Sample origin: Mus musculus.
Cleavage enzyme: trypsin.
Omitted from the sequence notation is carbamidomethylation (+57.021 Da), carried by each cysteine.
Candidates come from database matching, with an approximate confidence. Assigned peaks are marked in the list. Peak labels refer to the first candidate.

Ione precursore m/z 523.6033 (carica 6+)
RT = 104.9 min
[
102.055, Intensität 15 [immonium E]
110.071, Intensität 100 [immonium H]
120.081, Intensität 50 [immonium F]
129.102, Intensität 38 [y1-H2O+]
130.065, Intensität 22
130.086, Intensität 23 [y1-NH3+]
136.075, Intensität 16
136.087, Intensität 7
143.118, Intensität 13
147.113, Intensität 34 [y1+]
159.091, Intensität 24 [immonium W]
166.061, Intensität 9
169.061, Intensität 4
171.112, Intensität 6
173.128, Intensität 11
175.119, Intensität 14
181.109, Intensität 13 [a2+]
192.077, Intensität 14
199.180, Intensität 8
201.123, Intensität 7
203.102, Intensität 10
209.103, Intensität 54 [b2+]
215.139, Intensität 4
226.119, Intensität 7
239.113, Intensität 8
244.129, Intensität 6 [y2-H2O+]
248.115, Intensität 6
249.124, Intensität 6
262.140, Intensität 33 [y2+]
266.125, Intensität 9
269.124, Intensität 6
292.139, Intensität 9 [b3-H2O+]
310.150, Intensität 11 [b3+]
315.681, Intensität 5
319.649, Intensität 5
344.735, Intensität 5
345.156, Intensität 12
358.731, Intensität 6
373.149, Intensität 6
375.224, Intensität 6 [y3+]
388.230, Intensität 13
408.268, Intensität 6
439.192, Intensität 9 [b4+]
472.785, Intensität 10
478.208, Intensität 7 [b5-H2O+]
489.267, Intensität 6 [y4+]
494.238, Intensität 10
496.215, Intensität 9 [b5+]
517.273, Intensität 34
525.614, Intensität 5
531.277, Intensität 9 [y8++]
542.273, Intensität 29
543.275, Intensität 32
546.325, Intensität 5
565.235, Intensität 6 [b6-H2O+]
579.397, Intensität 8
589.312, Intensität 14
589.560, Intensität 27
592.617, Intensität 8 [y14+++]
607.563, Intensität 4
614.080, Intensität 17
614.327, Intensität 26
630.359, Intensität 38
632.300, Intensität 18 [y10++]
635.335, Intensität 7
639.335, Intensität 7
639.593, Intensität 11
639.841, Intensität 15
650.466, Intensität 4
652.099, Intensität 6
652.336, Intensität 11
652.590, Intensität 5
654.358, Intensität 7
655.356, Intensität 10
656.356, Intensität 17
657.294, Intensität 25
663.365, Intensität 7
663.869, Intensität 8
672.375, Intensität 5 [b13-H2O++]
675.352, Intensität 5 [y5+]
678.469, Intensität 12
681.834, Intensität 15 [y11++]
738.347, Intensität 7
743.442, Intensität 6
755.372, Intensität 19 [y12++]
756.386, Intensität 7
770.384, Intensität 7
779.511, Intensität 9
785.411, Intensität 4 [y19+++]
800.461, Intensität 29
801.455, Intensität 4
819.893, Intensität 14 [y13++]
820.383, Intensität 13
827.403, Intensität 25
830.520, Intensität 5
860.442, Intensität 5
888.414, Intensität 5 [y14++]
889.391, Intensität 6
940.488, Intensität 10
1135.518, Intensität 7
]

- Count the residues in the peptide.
  27 residues long.

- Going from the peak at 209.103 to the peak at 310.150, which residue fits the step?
  Observed 101.047, residue mass 101.048, matched to threonine (T).

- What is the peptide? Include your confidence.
  AHTEGSTVVRPLLHEFVSDRETWNIDK, probability 99%